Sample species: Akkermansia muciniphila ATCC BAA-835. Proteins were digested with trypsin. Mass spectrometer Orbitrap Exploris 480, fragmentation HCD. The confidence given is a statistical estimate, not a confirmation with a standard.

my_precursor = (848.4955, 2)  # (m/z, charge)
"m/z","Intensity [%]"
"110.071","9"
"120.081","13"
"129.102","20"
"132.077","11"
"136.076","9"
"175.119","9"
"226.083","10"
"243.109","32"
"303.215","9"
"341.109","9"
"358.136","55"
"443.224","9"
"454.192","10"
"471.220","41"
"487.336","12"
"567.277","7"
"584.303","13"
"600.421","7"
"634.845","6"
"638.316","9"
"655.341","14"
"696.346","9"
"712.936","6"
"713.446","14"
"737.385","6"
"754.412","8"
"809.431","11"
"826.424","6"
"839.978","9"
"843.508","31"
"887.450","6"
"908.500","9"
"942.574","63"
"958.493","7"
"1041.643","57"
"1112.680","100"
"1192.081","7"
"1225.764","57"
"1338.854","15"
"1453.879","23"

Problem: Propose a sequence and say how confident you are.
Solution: NQDLLAVVNEIAIRK [99%]

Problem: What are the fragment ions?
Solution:
129.102 y1-H2O
226.083 b2-NH3
243.109 b2
303.215 y2
341.109 b3-NH3
358.136 b3
443.224 a4
454.192 b4-NH3
471.220 b4
487.336 y4
567.277 b5-NH3
584.303 b5
600.421 y5
638.316 b6-NH3
655.341 b6
737.385 b7-NH3
754.412 b7
839.978 parent-NH3^2
843.508 y7
942.574 y8
1041.643 y9
1112.680 y10
1225.764 y11
1338.854 y12
1453.879 y13
Probable co-eluting peptide: RFSFSALVVSGDMEGRVGFGFGKANEVADAIR (4+), giving y1 175.119, b6 696.346, b7 809.431, b8 908.500, y9 958.493